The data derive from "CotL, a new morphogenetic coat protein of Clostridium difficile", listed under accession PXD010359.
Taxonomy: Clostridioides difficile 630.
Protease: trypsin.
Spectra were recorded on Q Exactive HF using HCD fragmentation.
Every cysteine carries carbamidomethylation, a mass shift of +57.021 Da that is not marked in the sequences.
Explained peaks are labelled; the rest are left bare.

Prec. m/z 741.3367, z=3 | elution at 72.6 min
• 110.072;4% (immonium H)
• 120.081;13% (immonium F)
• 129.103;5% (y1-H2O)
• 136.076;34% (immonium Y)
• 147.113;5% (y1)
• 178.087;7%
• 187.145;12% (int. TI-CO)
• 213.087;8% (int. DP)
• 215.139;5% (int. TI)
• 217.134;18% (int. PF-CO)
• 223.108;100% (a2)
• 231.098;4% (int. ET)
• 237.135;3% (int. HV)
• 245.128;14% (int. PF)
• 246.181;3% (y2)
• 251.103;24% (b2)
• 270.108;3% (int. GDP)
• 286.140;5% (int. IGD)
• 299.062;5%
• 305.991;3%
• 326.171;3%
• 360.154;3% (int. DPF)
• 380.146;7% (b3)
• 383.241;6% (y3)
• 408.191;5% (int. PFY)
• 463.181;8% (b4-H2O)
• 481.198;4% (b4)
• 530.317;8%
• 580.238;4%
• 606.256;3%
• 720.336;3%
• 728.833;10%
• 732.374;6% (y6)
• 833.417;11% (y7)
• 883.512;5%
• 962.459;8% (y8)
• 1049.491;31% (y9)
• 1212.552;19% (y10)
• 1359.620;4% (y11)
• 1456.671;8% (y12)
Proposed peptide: SYETIGDPFYSETSDFHVK (confidence 0.99)
Matched intensity: 88%
Bonds covered: 13 of 18
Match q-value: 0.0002
Protein's organism: Clostridioides difficile
Precursor neutral mass: 2220.988 Da
Order not shown by the fragments: S1-Y2, I5-D7, S14-F16